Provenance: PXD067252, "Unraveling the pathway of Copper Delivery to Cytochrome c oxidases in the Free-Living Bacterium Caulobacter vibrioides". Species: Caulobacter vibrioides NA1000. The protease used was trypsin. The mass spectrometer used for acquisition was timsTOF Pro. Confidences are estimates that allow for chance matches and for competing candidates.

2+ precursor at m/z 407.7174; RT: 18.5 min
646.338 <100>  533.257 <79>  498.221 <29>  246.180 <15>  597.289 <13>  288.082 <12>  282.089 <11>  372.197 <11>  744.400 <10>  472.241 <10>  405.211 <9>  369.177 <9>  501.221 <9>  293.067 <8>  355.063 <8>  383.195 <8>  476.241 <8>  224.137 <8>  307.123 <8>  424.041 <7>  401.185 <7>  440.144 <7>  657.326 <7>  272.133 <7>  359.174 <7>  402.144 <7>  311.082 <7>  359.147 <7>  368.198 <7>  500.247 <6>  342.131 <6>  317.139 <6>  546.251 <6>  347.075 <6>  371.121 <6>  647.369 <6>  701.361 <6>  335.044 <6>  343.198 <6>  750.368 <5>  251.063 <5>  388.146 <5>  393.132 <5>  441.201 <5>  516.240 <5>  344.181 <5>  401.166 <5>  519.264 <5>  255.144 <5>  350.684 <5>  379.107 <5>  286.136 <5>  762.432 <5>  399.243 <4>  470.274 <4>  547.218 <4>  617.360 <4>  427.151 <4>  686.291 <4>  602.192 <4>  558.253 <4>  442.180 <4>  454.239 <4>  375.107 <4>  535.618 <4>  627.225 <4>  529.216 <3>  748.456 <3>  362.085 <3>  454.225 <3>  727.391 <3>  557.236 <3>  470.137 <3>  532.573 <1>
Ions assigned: {"246.180": "y2", "286.136": "int LGD", "288.082": "int GDD", "343.198": "y3-H2O", "344.181": "y3-NH3", "372.197": "y7++", "401.166": "int LGDD", "454.225": "b5", "476.241": "y4", "498.221": "int PLGDD", "533.257": "y5", "597.289": "int PLGDDV", "646.338": "y6"}
Rank 1: APLGDDVK 0.99
Mods: none
Molecular formula: C35H59N9O13
Error: -3.7 ppm
Protein: Acyl-CoA thioesterase 2 (CCNA_03764, A0A0H3CDZ4)
Organism: Caulobacter vibrioides
Observed mass: 813.420 Da
Residues the ladder does not order: V7-K8